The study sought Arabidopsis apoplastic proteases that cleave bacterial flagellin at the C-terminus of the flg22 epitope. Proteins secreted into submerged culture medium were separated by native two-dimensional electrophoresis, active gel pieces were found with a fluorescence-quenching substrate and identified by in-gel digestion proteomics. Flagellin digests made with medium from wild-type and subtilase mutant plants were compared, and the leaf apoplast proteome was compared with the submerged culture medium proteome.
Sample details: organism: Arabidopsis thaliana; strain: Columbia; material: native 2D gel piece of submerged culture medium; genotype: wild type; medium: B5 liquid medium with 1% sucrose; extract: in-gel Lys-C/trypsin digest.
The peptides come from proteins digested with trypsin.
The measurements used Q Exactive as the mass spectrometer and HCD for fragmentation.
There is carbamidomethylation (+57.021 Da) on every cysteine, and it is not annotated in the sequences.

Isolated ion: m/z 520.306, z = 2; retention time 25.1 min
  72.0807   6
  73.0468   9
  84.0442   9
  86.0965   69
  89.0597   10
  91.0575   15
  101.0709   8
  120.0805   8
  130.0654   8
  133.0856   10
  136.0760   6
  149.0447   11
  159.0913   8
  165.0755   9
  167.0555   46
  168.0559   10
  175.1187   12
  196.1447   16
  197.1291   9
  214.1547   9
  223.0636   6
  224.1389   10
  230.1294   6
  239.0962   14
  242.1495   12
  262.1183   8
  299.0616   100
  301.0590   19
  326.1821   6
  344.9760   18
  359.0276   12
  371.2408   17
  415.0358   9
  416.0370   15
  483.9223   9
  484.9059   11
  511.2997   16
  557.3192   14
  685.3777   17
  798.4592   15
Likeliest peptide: QLIQWPVR
Certainty: 99%
Elemental formula: C49H78N14O11 | Monoisotopic mass: 1038.5974 Da | Backbone bonds with an ion: 5 of 7 | Residues whose order the peaks leave open: Q1-L2, P6-V7
Fragment assignments: 86.0965 -> imm L/I | 685.3777 -> y5+ | 371.2408 -> y3+ | 511.2997 -> p-H2O++ | 798.4592 -> y6+ | 557.3192 -> y4+ | 175.1187 -> y1+ | 242.1495 -> b2+ | 224.1389 -> b2-H2O+ | 214.1547 -> a2+ | 84.0442 -> imm Q-NH3 | 101.0709 -> a1+ | 159.0913 -> imm W | 72.0807 -> imm V